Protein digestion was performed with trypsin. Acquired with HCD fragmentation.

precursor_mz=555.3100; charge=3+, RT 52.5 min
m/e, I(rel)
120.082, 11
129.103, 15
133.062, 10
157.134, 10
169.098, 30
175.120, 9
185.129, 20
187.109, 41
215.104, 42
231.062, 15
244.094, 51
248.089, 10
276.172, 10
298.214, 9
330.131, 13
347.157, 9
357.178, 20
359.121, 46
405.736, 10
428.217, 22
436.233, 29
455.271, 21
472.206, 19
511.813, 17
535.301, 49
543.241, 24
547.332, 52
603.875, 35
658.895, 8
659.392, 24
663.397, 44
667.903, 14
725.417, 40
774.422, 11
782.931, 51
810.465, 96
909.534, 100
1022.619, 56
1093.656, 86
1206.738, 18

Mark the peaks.
ion	m/z
y7	909.534
y6	810.465
y9	1093.656
y8	1022.619
y9++	547.332
y13++	782.931
DQ internal	244.094
y4	535.301
DDQ internal	359.121
y5	663.397
b2	215.104
a2	187.109
y12++	725.417
y10++	603.875
y3	436.233
y11-NH3++	659.392
DQIA internal	428.217
y7++	455.271
DQI internal	357.178
IA internal	185.129
DDQI internal	472.206
y10	1206.738
y8++	511.813
DD internal	231.062
y11++	667.903
b3	330.131
immonium F	120.082
y13-NH3++	774.422
y6++	405.736
IA-CO internal	157.134
FK internal	276.172
y1	175.120
IAI internal	298.214

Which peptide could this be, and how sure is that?
VDDQIAIVFKVFNR
Estimated probability: 99%

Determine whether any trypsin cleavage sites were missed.
1 (after K10).

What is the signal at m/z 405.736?
m/z 405.736 is identified as y6++, representing the last 6 residues (FKVFNR), charge 2+.

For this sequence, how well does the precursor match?
The expected m/z is 555.3104, making the error -0.7 ppm.

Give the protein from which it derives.
Serine/threonine-protein phosphatase 2A activator (PTPA, Q15257), residues 209 to 222.